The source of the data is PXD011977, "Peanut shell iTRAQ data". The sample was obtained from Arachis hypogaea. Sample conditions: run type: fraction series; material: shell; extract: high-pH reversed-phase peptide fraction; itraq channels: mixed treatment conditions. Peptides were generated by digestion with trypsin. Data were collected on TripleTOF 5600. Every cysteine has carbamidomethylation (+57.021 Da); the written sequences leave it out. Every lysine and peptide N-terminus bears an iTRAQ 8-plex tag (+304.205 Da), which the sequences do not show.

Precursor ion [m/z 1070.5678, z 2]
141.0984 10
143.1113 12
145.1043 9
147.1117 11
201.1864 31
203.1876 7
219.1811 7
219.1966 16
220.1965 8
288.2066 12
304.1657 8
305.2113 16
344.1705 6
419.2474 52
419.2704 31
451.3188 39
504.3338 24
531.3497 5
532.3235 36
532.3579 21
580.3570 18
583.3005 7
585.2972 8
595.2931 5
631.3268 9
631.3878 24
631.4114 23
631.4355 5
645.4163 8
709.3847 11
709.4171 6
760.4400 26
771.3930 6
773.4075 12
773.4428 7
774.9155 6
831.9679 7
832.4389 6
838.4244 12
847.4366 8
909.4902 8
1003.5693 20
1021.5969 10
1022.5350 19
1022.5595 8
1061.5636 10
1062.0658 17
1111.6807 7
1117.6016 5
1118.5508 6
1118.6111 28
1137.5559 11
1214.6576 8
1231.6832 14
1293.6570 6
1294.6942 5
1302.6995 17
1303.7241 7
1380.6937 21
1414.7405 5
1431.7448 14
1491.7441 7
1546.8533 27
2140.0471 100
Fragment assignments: 451.3188 y1 | 580.3570 y2 | 709.4171 y3 | 909.4902 y5 | 1022.5595 y6 | 1380.6937 y10 | 419.2474 b1 | 631.4114 b3 | 760.4400 b4 | 1003.5693 b7 | 1118.6111 b8 | 1231.6832 b9 | 1302.6995 b10 | 1431.7448 b11 | 1491.7441 y11-H2O | 1214.6576 b9-NH3 | 1414.7405 b11-NH3 | 1061.5636 p-H2O²⁺ | 1062.0658 p-NH3²⁺ | 305.2113 whole tag
Best hit: NIVESGVDLAEEEK [99%]
Modifications: only the fixed ones | Formula: C78[13C]14H154N22[15N]2O33 | Theoretical neutral mass: 2139.1521 Da | Precursor mass error: -14.5 ppm | Share of listed intensity explained: 38% | Organism: Arachis hypogaea | Precursor neutral mass: 2139.121 Da